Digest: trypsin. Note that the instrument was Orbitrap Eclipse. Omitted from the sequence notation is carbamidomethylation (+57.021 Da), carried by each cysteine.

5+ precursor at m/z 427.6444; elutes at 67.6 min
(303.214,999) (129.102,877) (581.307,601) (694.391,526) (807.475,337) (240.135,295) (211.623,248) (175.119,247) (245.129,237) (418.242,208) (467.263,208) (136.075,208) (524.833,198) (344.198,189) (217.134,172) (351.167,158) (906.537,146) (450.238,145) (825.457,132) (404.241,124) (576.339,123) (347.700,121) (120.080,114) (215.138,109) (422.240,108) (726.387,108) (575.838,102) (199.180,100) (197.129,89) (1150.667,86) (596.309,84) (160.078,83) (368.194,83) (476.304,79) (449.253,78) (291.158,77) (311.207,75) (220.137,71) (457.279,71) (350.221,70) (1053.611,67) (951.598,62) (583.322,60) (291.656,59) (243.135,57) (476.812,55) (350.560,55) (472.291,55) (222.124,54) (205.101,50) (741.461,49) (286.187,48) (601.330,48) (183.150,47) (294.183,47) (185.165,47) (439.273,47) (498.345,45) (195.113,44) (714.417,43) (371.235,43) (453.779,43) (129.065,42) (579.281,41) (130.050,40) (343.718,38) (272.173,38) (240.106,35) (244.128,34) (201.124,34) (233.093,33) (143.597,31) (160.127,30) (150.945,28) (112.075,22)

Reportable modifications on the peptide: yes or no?
No reportable modification.

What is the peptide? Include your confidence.
EQKVELEKPFVLLYDKR
Confidence: 0.99

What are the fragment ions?
120.080 immonium F
136.075 immonium Y
143.597 y2-NH3++
175.119 y1
215.138 internal EL-CO
217.134 internal PF-CO
243.135 internal EL
244.128 internal DK
245.129 internal PF
286.187 y2-NH3
291.158 y4++
303.214 y2
344.198 internal PFV
347.700 y5++
368.194 b3-H2O
404.241 y6++
418.242 y3
453.779 y7++
457.279 internal PFVL
467.263 b4-H2O
472.291 internal KPFV
575.838 y9++
576.339 y9++ iso1
581.307 y4
596.309 b5-H2O
694.391 y5
807.475 y6
825.457 y13++
906.537 y7
1053.611 y8
1150.667 y9

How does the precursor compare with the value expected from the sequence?
theoretical_mz=427.6440; error=+1.0 ppm.

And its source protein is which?
Heat shock protein HSP60 (HSP60, A0A125YNH2), residues 232 to 248.

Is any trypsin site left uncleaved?
2 altogether: after K3 and K16.